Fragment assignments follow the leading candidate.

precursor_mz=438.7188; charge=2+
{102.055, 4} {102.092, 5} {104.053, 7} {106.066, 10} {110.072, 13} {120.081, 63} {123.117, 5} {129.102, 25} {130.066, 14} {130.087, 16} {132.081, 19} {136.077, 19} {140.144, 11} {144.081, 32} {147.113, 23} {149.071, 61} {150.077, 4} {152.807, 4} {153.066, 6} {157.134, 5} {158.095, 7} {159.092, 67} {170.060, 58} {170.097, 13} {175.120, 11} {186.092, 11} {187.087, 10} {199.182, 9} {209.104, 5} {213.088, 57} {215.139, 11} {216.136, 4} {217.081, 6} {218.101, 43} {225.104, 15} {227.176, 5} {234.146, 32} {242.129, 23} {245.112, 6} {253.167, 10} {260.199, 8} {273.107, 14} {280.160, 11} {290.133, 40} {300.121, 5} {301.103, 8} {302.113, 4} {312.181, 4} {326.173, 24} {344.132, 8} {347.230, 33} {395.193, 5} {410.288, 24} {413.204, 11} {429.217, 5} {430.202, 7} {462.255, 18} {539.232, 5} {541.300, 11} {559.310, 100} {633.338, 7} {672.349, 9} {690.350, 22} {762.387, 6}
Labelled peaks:
  104.053 imm(M)
  129.102 y1-H2O
  130.087 y1-NH3
  147.113 y1
  159.092 imm(W)
  216.136 y2-H2O
  234.146 y2
  280.160 y5++
  290.133 a2
  300.121 b2-H2O
  326.173 internal-PDL
  347.230 y3
  413.204 internal-PDLS
  430.202 precursor-NH3++
  462.255 y4
  541.300 y5-H2O
  559.310 y5
  690.350 y6
Peptide: WMPDLSK (almost certain)
Modifications: none
Monoisotopic mass: 875.4211 Da
Error: +2.2 ppm
Bond coverage: 6 of 6
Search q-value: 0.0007
Organism: Saccharomyces cerevisiae
Neutral mass: 875.423 Da
Stretches of unproven order: none

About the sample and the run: Organism: Saccharomyces cerevisiae. Sample conditions: material: mitochondria; genotype: wild type; method: Orbitrap Exploris 480, DDA positive mode. Digestion protease: trypsin. Acquired with HCD fragmentation.